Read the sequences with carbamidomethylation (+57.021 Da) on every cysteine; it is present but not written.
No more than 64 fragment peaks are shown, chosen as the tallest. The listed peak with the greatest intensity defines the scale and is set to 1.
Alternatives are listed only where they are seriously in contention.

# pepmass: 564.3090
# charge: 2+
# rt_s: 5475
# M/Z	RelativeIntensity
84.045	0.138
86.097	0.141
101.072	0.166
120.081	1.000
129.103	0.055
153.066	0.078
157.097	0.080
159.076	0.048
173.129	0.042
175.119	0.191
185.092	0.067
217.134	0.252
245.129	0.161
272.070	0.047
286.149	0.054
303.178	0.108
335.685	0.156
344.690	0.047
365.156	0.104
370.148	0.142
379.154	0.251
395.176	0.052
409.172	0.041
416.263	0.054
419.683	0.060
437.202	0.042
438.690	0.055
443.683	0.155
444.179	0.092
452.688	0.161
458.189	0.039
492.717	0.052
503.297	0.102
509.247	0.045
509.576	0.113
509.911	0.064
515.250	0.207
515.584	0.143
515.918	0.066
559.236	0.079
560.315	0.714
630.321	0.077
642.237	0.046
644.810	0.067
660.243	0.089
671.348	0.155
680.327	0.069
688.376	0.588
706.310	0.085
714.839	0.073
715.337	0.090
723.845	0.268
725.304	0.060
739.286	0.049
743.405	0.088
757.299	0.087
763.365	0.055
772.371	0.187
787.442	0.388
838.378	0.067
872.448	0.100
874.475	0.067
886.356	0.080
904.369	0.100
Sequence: VGVEIQETPR
Confidence: fairly high
Other contenders: nothing close
Precursor mass error: +4.6 ppm | Bonds covered: 5 of 9 | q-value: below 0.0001 | Neutral mass: 1126.603 Da | Order not shown by the fragments: V1-G2, Q6-P9
Identified fragments: immonium E-H2O = 84.05 | immonium L/I = 86.10 | immonium Q = 101.07 | a2 = 129.10 | b2 = 157.10 | y1 = 175.12 | y5 = 630.32 | y6 = 743.41 | y7 = 872.45

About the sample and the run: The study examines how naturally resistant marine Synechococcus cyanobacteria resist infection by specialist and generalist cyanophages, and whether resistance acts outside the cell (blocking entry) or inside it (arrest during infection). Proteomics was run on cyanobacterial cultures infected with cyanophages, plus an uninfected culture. Recorded for this sample: organism: Synechococcus; treatment: cyanophage infection. The protease here was trypsin. Instrument used: Q Exactive. Fragmentation used: HCD.